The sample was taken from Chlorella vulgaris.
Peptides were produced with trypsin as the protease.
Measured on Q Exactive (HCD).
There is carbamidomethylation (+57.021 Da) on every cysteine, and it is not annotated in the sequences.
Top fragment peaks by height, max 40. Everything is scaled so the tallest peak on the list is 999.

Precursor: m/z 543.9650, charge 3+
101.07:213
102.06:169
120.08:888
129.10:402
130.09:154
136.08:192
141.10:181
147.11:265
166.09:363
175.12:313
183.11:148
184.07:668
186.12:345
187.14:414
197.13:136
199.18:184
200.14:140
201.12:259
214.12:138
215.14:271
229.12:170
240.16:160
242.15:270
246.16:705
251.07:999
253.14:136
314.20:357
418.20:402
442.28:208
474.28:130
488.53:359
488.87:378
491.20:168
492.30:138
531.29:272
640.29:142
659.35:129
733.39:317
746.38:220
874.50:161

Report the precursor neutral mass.
The expression (m/z − 1.00728) × 3 evaluates to 1628.873 Da.

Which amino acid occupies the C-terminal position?
It is arginine (R).

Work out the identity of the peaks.
Imm-Q	101.07
y1	175.12
a2	187.14
b2-H2O	197.13
b2	215.14
y2	246.16
y4	418.20
y5	531.29
y6	659.35
y7	746.38

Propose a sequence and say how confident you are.
TLLQVTDISQLGDAR, probability 99%

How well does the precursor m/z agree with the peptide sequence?
A theoretical m/z of 543.9651 puts the error at -0.1 ppm.

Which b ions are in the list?
b2.

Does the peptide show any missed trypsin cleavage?
No site was missed.

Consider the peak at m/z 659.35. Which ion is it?
What appears at m/z 659.35 is y6, namely the last 6 residues (QLGDAR), charge 1+.